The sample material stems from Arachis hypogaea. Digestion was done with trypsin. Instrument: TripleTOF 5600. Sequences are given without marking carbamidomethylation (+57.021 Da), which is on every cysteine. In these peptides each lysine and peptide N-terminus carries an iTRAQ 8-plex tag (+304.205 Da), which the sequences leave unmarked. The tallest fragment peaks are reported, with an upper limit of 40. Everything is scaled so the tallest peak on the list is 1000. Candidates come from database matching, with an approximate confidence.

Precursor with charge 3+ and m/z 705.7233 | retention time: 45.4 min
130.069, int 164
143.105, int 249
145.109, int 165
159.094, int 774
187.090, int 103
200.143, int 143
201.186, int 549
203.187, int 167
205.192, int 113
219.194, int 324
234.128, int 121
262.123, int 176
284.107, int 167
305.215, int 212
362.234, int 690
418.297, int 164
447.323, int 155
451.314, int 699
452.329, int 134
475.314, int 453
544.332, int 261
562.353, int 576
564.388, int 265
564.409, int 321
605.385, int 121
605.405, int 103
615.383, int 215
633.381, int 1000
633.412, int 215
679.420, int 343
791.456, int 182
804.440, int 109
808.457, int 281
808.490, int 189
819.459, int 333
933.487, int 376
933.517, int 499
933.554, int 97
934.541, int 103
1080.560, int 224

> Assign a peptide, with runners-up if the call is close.
  GISAWNFNLEDLK (0.99)

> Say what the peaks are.
y(1) = 451.314, y(2) = 564.409, y(3) = 679.420, y(4) = 808.457, b(1) = 362.234, b(2) = 475.314, b(3) = 562.353, b(4) = 633.381, b(5) = 819.459, b(6) = 933.517, b(7) = 1080.560, y(4)-17 = 791.456, b(3)-18 = 544.332, b(4)-18 = 615.383, a(2) = 447.323, a(4) = 605.385, imm(W) = 159.094

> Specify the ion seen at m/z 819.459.
The ion b(5) gives the peak at m/z 819.459; it corresponds to the first 5 residues (GISAW), charge 1+.

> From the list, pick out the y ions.
y1, y2, y3 and y4.

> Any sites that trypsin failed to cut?
No missed cleavages.